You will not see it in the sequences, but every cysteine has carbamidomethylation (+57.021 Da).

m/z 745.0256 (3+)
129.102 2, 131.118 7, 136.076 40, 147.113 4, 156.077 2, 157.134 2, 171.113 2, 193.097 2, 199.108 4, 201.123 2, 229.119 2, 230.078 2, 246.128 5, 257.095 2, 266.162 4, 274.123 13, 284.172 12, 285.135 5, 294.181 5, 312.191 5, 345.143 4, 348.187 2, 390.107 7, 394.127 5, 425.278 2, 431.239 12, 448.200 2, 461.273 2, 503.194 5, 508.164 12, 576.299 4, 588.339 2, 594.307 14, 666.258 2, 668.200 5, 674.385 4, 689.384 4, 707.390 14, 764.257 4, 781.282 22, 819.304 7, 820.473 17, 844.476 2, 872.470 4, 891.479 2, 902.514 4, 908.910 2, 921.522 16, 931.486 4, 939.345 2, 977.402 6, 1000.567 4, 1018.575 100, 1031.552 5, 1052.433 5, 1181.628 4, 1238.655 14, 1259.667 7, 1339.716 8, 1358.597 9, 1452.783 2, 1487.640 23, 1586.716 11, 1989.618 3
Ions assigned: 147.11 -> y1; 284.17 -> y2; 431.24 -> y3; 594.31 -> y4; 707.39 -> y5; 820.47 -> y6; 921.52 -> y7; 1018.58 -> y8; 1181.63 -> y9; 1238.66 -> y10; 1339.72 -> y11; 1452.78 -> y12; 274.12 -> b2; 503.19 -> b4; 666.26 -> b5; 781.28 -> b6; 1052.43 -> b9; 129.10 -> y1-H2O; 266.16 -> y2-H2O; 1000.57 -> y8-H2O; 764.26 -> b6-NH3; 977.40 -> b8-H2O; 246.13 -> a2; 171.11 -> int PT-CO; 199.11 -> int PT; 201.12 -> int DI-CO; 229.12 -> int DI; 230.08 -> int ND; 285.14 -> int FH; 294.18 -> int PTL-H2O; 312.19 -> int PTL; 390.11 -> int CND; 394.13 -> int DYD; 425.28 -> int PTLL; 448.20 -> int YFH; 588.34 -> int PTLLY; 136.08 -> immonium Y
Sequence: LCNDYDITGYPTLLYFHK
How sure: confident
Molecular formula: C104H149N23O30S; Calculated mass: 2232.0561 Da; Precursor error: -0.5 ppm; Intensity explained: 73%; Bonds covered: 15 of 17; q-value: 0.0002; Protein's organism: Trichoplusia ni; Observed mass: 2232.055 Da; Residues the ladder does not order: L1-C2, N3-D4

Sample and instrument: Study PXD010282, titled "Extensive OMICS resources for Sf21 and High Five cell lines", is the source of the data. Species listed for the study: Spodoptera frugiperda and Trichoplusia ni. The sample: strain: High Five; material: cells; extract: tryptic peptides, high pH reversed-phase prefractionated; method: MaxQuant Andromeda peak list, HCD FTMS. The proteins had been digested by trypsin. Multiply charged fragments may be listed at their singly charged m/z, since the data were charge-deconvoluted.